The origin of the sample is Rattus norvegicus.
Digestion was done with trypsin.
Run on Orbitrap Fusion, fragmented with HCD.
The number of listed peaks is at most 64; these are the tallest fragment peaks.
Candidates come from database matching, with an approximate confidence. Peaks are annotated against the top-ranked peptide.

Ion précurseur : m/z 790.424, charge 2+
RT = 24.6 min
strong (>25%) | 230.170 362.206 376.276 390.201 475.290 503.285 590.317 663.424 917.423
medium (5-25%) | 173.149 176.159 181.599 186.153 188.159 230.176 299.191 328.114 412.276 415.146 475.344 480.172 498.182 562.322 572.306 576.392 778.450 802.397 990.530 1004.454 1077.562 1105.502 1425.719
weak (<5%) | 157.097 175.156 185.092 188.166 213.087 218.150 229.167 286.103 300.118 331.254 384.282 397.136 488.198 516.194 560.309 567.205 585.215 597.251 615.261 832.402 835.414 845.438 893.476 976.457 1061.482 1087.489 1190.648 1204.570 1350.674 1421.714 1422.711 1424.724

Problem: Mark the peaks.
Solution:
157.10 → int SP-CO
185.09 → int SP
213.09 → int PD
230.17 → intact tag
300.12 → int SPD
328.11 → int PDD
362.21 → a1
376.28 → y1
390.20 → b1
415.15 → int SPDD
475.29 → a2
475.34 → y2
503.29 → b2
516.19 → int PDDST
562.32 → a3
572.31 → b3-H2O
576.39 → y3
590.32 → b3
615.26 → int PDDSTV
663.42 → y4
778.45 → y5
802.40 → b5
893.48 → y6
917.42 → b6
976.46 → a7
990.53 → y7
1004.45 → b7
1077.56 → y8
1087.49 → b8-H2O
1105.50 → b8
1190.65 → y9
1204.57 → b9

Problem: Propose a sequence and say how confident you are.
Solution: [+229.1629]-C[+57.0215]LSPDDSTVK[+229.1629] (almost certain)

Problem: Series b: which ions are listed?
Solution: b1, b2, b3, b5, b6, b7, b8 and b9.